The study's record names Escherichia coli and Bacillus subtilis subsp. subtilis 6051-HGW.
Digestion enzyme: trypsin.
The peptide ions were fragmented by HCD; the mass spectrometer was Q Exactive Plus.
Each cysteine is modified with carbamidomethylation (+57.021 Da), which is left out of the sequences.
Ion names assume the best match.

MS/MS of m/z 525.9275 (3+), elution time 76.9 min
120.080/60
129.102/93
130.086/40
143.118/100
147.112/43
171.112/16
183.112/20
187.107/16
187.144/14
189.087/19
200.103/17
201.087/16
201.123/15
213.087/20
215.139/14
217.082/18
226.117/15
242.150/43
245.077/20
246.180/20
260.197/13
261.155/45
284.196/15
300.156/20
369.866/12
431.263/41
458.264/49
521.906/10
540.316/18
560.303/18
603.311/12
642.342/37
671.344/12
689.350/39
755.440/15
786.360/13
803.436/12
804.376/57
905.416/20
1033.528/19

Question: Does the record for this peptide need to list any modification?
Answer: No, nothing to report.

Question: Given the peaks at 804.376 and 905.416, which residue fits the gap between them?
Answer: The residue matching the gap of 101.040 is threonine (T), residue mass 101.048.

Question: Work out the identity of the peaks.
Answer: y1 +K at 147.112 | y2 +N at 261.155 | y4 +GL at 431.263 | y5 +E at 560.303 | y6 +E at 689.350 | y7 +D at 804.376 | y8 +T at 905.416 | b2 +GL at 171.112 | b3 +I at 284.196 | b5 +QQ at 540.316 | b6 +M at 671.344 | y1-H2O at 129.102 | y1-NH3 at 130.086 | y7-H2O at 786.360 | a2 at 143.118 | int. TD-CO at 189.087 | int. TD at 217.082 | int. IQ at 242.150 | int. DE at 245.077 | int. EGL at 300.156

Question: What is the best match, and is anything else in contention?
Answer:
  GLIQQMTDEEGLNK [0.99]

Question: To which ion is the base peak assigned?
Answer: m/z 143.118 is labelled a2, which refers to the first 2 residues (GL), charge 1+, minus CO.

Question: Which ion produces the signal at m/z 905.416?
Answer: m/z 905.416 corresponds to y8, i.e. the last 8 residues (TDEEGLNK), charge 1+.

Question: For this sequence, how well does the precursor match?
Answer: The theoretical value, m/z 525.9276, yields a relative error of -0.2 ppm.

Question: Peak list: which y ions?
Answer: y1, y2, y4, y5, y6, y7 and y8.